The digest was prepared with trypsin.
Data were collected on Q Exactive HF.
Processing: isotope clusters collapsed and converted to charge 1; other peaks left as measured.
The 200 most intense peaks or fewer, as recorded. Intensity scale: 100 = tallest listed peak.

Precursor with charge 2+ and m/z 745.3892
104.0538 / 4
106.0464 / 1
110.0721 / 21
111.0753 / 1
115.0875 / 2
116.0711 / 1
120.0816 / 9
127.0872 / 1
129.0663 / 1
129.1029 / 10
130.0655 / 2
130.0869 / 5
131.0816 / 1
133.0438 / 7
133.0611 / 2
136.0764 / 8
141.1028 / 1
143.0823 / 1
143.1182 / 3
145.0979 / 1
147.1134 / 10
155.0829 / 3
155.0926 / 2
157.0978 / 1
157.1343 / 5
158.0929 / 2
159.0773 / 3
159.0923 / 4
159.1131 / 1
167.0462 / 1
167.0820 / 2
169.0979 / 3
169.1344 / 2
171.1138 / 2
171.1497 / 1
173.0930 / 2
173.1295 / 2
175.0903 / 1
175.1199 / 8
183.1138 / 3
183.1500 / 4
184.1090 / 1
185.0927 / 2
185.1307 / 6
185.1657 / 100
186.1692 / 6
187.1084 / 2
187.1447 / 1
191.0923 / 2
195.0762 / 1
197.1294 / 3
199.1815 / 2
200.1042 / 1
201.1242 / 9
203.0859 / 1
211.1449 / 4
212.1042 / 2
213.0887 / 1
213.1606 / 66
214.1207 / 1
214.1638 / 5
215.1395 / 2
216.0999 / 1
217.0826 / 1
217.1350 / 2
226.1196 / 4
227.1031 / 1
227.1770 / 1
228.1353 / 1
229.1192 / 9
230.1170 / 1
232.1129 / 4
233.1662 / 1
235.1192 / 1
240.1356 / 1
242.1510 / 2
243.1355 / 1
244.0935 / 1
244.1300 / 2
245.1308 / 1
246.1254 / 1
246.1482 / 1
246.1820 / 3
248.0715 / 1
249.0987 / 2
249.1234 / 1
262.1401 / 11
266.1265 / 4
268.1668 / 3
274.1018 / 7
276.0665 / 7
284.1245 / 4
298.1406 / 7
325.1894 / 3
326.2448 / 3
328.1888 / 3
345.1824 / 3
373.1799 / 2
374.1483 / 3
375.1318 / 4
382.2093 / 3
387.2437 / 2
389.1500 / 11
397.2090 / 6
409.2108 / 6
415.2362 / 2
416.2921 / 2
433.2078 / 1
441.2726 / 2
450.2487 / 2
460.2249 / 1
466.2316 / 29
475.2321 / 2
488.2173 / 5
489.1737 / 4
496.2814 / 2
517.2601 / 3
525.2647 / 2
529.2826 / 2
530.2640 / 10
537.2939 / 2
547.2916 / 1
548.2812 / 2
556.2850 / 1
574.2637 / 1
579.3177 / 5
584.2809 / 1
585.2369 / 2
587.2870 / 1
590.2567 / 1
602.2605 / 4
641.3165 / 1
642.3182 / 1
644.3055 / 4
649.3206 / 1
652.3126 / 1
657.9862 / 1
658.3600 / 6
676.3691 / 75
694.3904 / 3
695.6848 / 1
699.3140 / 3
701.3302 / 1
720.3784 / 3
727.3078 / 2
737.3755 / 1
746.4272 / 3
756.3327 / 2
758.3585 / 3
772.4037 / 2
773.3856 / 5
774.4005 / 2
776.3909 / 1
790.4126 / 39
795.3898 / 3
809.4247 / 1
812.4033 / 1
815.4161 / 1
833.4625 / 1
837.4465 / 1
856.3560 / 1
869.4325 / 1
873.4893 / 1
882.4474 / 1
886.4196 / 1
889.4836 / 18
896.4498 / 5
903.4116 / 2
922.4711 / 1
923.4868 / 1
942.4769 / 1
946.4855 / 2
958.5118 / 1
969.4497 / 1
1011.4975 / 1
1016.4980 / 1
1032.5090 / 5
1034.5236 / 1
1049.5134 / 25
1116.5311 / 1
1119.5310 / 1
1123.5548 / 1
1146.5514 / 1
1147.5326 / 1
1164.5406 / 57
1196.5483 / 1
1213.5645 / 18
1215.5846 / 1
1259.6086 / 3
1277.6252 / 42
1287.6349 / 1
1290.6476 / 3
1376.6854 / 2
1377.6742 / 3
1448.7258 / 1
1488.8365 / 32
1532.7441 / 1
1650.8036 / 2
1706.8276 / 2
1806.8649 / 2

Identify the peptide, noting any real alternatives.
LVIDC(cam)VNPLGFDK
Match confidence: confident

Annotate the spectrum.
y1 (147.1134), y2 (262.1401), y3 (409.2108), y4 (466.2316), y5 (579.3177), y6 (676.3691), y7 (790.4126), y8 (889.4836), y9 (1049.5134), y9^2+ (525.2647), y10 (1164.5406), y11 (1277.6252), y12 (1376.6854), b2 (213.1606), b3 (326.2448), b4 (441.2726), y1-18 (129.1029), y1-17 (130.0869), y2-18 (244.1300), y6-18 (658.3600), y7-18 (772.4037), y7-17 (773.3856), y10-17^2+ (574.2637), y11-18 (1259.6086), a2 (185.1657), int. LG-28 (143.1182), int. LG (171.1138), int. PL-28 (183.1500), int. NP-28 (184.1090), int. ID-28 (201.1242), int. PL (211.1449), int. NP (212.1042), int. VN (214.1207), int. ID (229.1192), int. DC(cam)-28 (248.0715), int. PLG (268.1668), int. DC(cam) (276.0665), int. NPL (325.1894), int. VID (328.1888), int. C(cam)VN (374.1483), int. DC(cam)V (375.1318), int. NPLG (382.2093), int. IDC(cam) (389.1500), int. PLGF (415.2362), int. LGFD (433.2078), int. VIDC(cam) (488.2173), int. PLGFD (530.2640), immonium F (120.0816), immonium C(cam) (133.0438), a2 isotope (186.1692), b2 isotope (214.1638)